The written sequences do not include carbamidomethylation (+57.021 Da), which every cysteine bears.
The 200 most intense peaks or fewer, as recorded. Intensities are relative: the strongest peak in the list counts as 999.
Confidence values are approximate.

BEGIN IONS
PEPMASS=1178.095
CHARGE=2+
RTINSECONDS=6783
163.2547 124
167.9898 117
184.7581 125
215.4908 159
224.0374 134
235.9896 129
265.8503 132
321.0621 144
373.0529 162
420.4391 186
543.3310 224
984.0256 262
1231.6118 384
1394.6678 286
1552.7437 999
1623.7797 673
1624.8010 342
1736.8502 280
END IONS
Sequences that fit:
- GPITYSLAGTYICEATNPIGTR - probable, 90%
Elemental formula: C103H163N27O34S; Calculated mass: 2354.1576 Da; Share of listed intensity explained: 59%; Bond coverage: 6 of 21; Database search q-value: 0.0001; Measured neutral mass: 2354.175 Da
Peak assignments: 543.3310 y5; 1231.6118 y11; 1394.6678 y12; 1552.7437 y14; 1623.7797 y15; 1736.8502 y16

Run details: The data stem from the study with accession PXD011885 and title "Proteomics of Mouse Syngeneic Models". The sample is from Mus musculus. Conditions of this sample: strain: F9; tumor type: teratocarcinoma; extract: membrane-enriched fraction. The protease used was trypsin. Instrument: Q Exactive (fragmentation by HCD).